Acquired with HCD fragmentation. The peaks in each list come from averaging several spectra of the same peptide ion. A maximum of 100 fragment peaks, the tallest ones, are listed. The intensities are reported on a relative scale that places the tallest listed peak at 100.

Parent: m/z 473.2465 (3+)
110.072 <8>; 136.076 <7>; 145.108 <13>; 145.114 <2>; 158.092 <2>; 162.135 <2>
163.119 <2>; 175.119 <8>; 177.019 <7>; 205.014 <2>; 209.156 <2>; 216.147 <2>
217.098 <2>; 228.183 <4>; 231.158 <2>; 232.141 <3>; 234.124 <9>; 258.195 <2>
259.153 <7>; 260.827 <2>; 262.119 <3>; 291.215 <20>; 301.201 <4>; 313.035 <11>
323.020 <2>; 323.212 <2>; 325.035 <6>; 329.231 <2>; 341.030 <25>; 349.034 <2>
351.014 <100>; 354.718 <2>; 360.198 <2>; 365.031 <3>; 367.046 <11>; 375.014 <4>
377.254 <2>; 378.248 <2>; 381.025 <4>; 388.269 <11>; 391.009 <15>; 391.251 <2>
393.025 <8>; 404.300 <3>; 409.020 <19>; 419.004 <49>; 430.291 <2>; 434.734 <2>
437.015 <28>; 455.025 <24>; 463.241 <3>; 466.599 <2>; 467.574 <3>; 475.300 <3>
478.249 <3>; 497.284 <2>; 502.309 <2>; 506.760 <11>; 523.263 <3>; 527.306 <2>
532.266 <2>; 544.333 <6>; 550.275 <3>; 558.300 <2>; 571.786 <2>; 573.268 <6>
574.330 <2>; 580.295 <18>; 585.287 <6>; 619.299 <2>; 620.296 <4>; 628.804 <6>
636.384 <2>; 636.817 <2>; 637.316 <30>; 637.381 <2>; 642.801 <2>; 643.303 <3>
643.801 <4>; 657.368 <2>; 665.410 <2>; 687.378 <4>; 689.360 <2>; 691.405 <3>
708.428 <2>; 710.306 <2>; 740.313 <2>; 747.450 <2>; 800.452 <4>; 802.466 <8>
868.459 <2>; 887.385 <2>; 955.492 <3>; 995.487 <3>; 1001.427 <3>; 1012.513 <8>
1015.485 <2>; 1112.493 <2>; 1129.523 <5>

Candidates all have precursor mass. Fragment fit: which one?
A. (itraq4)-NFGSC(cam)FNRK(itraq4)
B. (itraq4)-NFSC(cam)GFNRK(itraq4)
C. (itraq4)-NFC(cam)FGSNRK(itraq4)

Select A ((itraq4)-NFGSC(cam)FNRK(itraq4)).

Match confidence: 99%
Fragment annotation: 291.215 = y1, 580.295 = y8++, 145.108 = cleaved tag, 506.760 = y7++, 1012.513 = y7, 259.153 = b1, 544.333 = y3-NH3, 691.405 = y4-NH3, 550.275 = b4, 467.574 = precursor-NH3+++, 995.487 = y7-NH3, 478.249 = y6++, 463.241 = b3, 955.492 = y6, 430.291 = y2-NH3, 710.306 = b5, 231.158 = a1, 354.718 = y4++, 708.428 = y4, 571.786 = y8-NH3++, 532.266 = b4-H2O, 868.459 = y5, 434.734 = y5++